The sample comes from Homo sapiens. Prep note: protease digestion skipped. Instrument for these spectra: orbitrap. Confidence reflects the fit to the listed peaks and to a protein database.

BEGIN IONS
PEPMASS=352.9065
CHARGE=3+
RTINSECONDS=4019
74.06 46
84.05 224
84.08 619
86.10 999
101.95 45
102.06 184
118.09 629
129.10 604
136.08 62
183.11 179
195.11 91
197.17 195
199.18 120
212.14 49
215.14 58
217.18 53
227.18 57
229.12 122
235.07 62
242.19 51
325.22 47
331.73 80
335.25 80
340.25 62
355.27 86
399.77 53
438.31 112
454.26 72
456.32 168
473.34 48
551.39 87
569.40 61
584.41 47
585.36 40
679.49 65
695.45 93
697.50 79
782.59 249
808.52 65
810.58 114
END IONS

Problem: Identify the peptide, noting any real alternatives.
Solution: KILTKLLEV (99%)

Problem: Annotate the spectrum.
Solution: {"74.06": "immonium T", "84.05": "immonium E-H2O", "84.08": "immonium K-NH3", "86.10": "immonium L/I", "102.06": "immonium E", "118.09": "y1", "199.18": "internal IL-CO", "215.14": "internal LT", "227.18": "internal IL", "229.12": "y2-H2O", "242.19": "b2", "340.25": "b6-H2O++", "355.27": "b3", "438.31": "b4-H2O", "456.32": "b4", "584.41": "b5", "679.49": "b6-H2O", "697.50": "b6", "782.59": "a7", "810.58": "b7"}

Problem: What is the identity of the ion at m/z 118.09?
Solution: The ion observed at m/z 118.09 is y1. It represents the last residue (V), charge 1+.

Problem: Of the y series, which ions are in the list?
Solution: y1.